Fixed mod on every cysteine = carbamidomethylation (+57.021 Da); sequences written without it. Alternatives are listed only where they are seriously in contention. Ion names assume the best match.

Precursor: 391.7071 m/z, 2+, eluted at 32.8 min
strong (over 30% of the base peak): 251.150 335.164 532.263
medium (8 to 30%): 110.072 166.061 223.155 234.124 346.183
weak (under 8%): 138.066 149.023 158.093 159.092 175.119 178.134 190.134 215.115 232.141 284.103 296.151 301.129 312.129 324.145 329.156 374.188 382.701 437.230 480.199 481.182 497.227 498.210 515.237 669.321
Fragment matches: 110.07 = imm. H; 158.09 = y1-NH3; 159.09 = imm. W; 175.12 = y1; 215.12 = y2-NH3; 223.16 = a2; 232.14 = y2; 251.15 = b2; 296.15 = int(HW-CO); 301.13 = int(WN); 324.15 = int(HW); 329.16 = y3-NH3; 335.16 = y5²⁺; 346.18 = y3; 382.70 = precursor-H2O²⁺; 437.23 = b3; 515.24 = y4-NH3; 532.26 = y4; 669.32 = y5
Peptide call: LHWNGR [99%]
Chemical formula: C35H51N13O8 | Monoisotopic mass: 781.3984 Da | Error: +1.6 ppm | Matched intensity: 81% | Species: Homo sapiens | Observed mass: 781.400 Da

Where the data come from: The biological material was derived from Homo sapiens. The method of fragmentation was HCD.